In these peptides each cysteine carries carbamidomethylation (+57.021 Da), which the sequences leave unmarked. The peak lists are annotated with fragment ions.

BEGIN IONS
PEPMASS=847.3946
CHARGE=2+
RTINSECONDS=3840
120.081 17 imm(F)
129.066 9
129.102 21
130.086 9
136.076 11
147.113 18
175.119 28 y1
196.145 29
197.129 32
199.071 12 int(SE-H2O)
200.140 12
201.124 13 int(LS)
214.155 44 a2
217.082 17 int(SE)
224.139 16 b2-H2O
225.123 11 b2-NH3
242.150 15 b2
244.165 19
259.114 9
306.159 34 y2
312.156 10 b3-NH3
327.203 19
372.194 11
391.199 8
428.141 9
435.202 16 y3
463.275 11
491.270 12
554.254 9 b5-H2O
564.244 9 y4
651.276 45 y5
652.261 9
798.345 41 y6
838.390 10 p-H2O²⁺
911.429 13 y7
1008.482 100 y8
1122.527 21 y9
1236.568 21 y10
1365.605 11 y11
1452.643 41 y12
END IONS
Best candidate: QLSENNPLFSEEMR
ID confidence: 0.99
Monoisotopic mass: 1692.7777 Da
Cleavages seen: 12 of 13
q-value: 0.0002
Protein match: Lon protease (lon, Q73PX5)
Protein's organism: Treponema denticola
Order not fixed by the main ion series: Q1-L2

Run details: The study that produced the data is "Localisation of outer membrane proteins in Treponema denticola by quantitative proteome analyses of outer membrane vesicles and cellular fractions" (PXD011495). Biological source: Treponema denticola ATCC 35405. Conditions of this sample: strain: ATCC 35405. Protein cleavage by trypsin. These spectra were measured on Q Exactive.